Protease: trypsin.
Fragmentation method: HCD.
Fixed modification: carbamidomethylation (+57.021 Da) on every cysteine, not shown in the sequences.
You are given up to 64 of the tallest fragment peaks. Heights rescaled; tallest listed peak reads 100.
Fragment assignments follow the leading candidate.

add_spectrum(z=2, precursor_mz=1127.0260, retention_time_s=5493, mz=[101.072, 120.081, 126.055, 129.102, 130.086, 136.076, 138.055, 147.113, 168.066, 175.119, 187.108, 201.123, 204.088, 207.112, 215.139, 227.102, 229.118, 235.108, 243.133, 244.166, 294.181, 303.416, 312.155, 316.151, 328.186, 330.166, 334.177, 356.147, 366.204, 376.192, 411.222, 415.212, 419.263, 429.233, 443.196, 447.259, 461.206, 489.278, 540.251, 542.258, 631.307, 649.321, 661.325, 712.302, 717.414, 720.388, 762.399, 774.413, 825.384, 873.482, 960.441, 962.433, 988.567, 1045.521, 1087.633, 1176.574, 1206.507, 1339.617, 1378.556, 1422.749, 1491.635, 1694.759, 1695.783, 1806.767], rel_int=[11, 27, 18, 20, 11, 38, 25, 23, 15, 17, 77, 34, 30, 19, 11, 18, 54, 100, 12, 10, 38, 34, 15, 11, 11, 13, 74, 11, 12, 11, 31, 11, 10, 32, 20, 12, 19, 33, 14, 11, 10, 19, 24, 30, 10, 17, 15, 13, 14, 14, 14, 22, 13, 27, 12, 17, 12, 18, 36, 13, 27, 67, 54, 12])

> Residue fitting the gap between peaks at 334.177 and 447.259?
The match is leucine or isoleucine (L/I): gap 113.082, residue mass 113.084.

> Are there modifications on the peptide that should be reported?
No, none to report.

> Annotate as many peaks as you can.
120.081,imm. F
129.102,y1-H2O
130.086,y1-NH3
136.076,imm. Y
147.113,y1
201.123,int LS
207.112,a2
229.118,int DI
235.108,b2
294.181,y2
316.151,int LSD
334.177,b3
419.263,a4
429.233,int LSDI
447.259,b4
540.251,y4
631.307,b6-H2O
649.321,b6
712.302,y6
762.399,b7
825.384,y7
960.441,y17^2+
962.433,y8
1176.574,b11
1206.507,y10
1378.556,y12
1491.635,y13
1695.783,b16-H2O
1806.767,y16

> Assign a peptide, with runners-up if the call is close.
YAVLSDILGDEDHLGDMDFK
Estimated confidence: 0.99

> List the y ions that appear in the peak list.
y1, y2, y4, y6, y7, y8, y10, y12, y13, y16 and y17.